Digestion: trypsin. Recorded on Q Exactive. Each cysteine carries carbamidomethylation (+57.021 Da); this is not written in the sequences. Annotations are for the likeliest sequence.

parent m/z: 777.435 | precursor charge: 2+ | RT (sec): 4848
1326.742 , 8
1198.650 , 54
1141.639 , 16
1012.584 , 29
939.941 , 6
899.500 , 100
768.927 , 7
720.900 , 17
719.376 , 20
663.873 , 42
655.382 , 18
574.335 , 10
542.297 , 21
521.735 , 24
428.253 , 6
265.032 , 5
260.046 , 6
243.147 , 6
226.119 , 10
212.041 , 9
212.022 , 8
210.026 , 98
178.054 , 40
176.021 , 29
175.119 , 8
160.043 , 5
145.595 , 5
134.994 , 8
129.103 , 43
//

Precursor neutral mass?
Subtract 1.00728 from the m/z and multiply the result by 2: 1552.855 Da.

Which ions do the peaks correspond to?
ion	m/z
y1	175.119
y5	574.335
y8	899.500
y9	1012.584
y10	1141.639
y11	1198.650
y12	1326.742
y12++	663.873
y13++	720.900
b5	542.297
b6	655.382
p-NH3++	768.927
int(NK)	243.147
int(KGEL)	428.253

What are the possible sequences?
INKGELPLDQLGTR, probability 99%

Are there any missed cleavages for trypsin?
The sequence shows 1: after K3.

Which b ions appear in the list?
b5 and b6.

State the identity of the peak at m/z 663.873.
m/z 663.873 corresponds to y12++, i.e. the last 12 residues (KGELPLDQLGTR), charge 2+.

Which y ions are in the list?
y1, y5, y8, y9, y10, y11, y12 and y13.